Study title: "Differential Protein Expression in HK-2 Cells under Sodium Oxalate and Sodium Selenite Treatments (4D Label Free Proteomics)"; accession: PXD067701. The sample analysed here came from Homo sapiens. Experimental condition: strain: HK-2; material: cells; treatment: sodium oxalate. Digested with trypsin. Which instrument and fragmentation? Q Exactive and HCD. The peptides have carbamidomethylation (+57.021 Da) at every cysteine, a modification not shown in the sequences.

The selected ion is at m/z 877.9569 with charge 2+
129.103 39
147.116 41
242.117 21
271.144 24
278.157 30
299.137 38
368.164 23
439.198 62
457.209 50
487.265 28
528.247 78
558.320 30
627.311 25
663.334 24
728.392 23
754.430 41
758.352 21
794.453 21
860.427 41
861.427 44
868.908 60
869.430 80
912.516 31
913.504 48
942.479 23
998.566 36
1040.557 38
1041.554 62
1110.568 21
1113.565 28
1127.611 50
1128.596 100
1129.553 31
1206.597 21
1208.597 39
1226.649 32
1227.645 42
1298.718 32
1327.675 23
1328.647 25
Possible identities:
- SPDKDVDGFHVINVGR [good, 85%]
Monoisotopic mass: 1753.8747 Da
Error: +14.0 ppm
Intensity explained: 14%
Observed mass: 1753.899 Da
Order not shown by the fragments: S1-D3, D5-V6, G8-F9, H10-R16
Interpreted peaks: p-NH3 2+ 869.430 | y9 998.566 | y10 1113.565 | y13 2+ 728.392 | y12 1327.675 | y7 794.453